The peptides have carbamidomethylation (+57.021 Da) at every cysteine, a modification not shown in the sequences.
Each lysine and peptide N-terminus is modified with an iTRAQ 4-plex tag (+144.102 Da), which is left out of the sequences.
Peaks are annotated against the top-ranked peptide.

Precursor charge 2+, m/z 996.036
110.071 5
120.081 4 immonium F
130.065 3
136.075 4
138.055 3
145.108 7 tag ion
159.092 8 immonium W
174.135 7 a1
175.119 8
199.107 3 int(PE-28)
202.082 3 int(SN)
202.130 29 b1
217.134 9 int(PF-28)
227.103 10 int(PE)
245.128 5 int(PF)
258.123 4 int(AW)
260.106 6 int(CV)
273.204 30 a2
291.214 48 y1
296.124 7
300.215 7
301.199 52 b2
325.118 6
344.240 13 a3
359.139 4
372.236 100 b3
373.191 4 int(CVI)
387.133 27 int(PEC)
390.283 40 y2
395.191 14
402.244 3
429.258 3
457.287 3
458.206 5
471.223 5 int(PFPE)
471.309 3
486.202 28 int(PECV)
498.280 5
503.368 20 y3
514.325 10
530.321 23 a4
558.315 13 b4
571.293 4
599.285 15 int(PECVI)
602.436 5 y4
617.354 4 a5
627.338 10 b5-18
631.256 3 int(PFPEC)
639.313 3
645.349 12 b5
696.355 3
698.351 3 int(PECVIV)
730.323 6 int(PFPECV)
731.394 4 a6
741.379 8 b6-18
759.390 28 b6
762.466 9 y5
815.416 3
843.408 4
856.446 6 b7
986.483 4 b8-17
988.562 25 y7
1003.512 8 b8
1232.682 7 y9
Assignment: GVAWSNPFPECVIVK (confidence 99%)
PTMs: only the fixed ones
Molecular formula: C87[13C]6H143N21[15N]2O23S
Share of listed intensity explained: 86%
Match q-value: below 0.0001
Measured neutral mass: 1990.057 Da
Order not shown by the fragments: P9-E10

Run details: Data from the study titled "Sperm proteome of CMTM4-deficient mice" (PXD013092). Taxonomy: Mus musculus. Sample details: material: sperm; itraq mix: Cmtm4 knockout and wild type. The digestion used trypsin. What were the spectra measured on? Q Exactive.